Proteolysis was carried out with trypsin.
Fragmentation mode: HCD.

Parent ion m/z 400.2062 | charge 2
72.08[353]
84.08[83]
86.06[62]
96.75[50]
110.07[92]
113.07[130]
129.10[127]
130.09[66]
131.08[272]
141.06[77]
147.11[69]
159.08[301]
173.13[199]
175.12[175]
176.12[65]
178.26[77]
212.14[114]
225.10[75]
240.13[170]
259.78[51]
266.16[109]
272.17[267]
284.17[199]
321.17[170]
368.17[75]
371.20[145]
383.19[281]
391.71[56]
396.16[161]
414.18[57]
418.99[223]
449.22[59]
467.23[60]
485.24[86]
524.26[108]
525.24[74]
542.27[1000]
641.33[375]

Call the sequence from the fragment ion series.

The neutral mass calculated from the precursor m/z 400.2062 and charge 2+ is 798.398 Da.

Reading the y ions from the C-terminus, with water plus a proton (19.018) as the start:
y1 147.11: +128.09 = K
y2 284.17: +137.06 = H
y3 371.20: +87.03 = S
y4 485.24: +114.04 = N
y5 542.27: +57.03 = G
y6 641.33: +99.06 = V
Interval from the last y ion to the full peptide (MH+): 158.08 = a gap that could be A + S, or G + T

Reading, N- to C-terminus: {158.08}VGNSHK (unresolved stretches are given as masses).

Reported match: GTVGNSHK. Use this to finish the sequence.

158.08 Da is GT, whose residues add up to 158.069.
Peptide mass: 798.398 Da (calculated).

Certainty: firm, 99%
Annotation: 72.08 -> Imm-V, 84.08 -> Imm-K-NH3, 110.07 -> Imm-H, 129.10 -> y1-H2O+, 130.09 -> y1-NH3+, 131.08 -> a2+, 141.06 -> b2-H2O+, 147.11 -> y1+, 159.08 -> b2+, 225.10 -> internal SH, 240.13 -> b3-H2O+, 266.16 -> y2-H2O+, 284.17 -> y2+, 321.17 -> y6++, 371.20 -> y3+, 396.16 -> internal GNSH, 467.23 -> y4-H2O+, 485.24 -> y4+, 524.26 -> y5-H2O+, 525.24 -> y5-NH3+, 542.27 -> y5+, 641.33 -> y6+